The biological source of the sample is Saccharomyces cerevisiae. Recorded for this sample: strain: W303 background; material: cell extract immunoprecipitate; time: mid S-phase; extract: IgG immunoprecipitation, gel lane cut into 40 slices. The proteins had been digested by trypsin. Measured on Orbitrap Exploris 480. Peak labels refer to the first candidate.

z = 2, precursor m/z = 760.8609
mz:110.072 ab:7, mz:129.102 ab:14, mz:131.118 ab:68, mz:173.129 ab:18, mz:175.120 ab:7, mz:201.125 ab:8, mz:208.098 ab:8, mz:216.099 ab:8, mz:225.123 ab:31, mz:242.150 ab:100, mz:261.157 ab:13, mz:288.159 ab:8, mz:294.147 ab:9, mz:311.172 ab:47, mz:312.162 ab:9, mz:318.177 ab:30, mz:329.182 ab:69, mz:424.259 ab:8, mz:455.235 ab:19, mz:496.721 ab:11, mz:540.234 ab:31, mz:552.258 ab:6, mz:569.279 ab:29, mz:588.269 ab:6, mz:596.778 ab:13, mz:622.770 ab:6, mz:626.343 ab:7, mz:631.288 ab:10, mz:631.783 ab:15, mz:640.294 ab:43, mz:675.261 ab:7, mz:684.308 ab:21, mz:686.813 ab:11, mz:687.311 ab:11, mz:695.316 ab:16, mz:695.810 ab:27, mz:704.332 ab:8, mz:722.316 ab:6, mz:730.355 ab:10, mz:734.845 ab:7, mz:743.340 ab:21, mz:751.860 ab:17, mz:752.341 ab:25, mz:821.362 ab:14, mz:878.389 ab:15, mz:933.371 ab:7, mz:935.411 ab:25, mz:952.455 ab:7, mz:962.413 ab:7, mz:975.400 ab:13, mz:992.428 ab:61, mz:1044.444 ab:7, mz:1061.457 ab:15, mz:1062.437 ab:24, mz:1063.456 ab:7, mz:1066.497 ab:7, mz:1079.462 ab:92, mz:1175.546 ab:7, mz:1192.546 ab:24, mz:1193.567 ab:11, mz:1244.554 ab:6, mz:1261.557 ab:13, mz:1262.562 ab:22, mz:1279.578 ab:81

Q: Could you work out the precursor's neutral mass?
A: 1519.707 Da, from (m/z − 1.00728) × 2.

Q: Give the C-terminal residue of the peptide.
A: Lysine (K).

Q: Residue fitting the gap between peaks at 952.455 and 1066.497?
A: The difference is 114.042, which corresponds to asparagine (N), residue mass 114.043.

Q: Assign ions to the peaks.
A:
261.157	y2
318.177	y3
455.235	y4
569.279	y5
684.308	y6
821.362	y7
878.389	y8
935.411	y9
992.428	y10
496.721	y10^2+
1079.462	y11
540.234	y11^2+
1192.546	y12
596.778	y12^2+
1279.578	y13
640.294	y13^2+
704.332	y14^2+
242.150	b2
329.182	b3
952.455	b10
1066.497	b11
129.102	y1-H2O
552.258	y5-NH3
975.400	y10-NH3
1061.457	y11-H2O
1062.437	y11-NH3
588.269	y12-NH3^2+
1261.557	y13-H2O
1262.562	y13-NH3
631.288	y13-H2O^2+
631.783	y13-NH3^2+
695.316	y14-H2O^2+
695.810	y14-NH3^2+
225.123	b2-NH3
311.172	b3-H2O
424.259	b4-H2O
751.860	prec-H2O^2+
752.341	prec-NH3^2+
173.129	SL-CO internal
201.125	SL internal
216.099	QS internal
110.072	H immonium

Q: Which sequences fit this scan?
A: LQSLSGGGHDNHGNK (confidence 0.99)

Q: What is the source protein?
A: Cell division control protein 53 (CDC53, Q12018), residues 713 to 727.

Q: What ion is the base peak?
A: The peak at m/z 242.150 is assigned to b2, which represents the first 2 residues (LQ), charge 1+.

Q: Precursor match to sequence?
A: Theory gives m/z 760.8637; the error is then -3.6 ppm.